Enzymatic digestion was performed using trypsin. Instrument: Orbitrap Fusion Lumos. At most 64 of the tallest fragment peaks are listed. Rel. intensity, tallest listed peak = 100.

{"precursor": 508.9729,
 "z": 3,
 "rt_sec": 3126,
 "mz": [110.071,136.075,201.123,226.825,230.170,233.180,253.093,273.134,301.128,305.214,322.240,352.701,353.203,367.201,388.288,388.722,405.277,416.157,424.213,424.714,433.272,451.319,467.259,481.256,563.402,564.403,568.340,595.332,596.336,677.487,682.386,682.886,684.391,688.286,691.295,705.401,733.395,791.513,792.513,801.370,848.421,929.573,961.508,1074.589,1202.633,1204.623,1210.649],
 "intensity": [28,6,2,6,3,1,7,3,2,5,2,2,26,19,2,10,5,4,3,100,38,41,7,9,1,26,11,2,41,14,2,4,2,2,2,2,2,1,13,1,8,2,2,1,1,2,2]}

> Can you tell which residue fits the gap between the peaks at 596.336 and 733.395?
A difference of 137.059 is observed; it matches histidine (H), residue mass 137.059.

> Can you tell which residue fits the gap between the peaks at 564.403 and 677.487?
A gap of 113.084 fits leucine or isoleucine (L/I), residue mass 113.084.

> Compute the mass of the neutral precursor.
1523.897 Da = 3 × (m/z − 1.00728).

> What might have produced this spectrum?
[TMTpro]-QYHDLIK[TMTpro] [almost certain, 99%]

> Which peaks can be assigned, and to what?
110.071 -> H immonium, 136.075 -> Y immonium, 253.093 -> int HD, 273.134 -> int YH-CO, 301.128 -> int YH, 305.214 -> intact tag, 367.201 -> b3²⁺, 405.277 -> a1, 416.157 -> int YHD, 424.714 -> b4²⁺, 433.272 -> b1, 451.319 -> y1, 481.256 -> b5²⁺, 564.403 -> y2, 568.340 -> a2, 596.336 -> b2, 677.487 -> y3, 705.401 -> a3, 733.395 -> b3, 792.513 -> y4, 848.421 -> b4, 929.573 -> y5, 961.508 -> b5, 1074.589 -> b6

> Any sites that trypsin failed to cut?
Count: 0.

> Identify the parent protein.
Thymidylate synthase (thyA, Q6MID2), residues 3 to 9.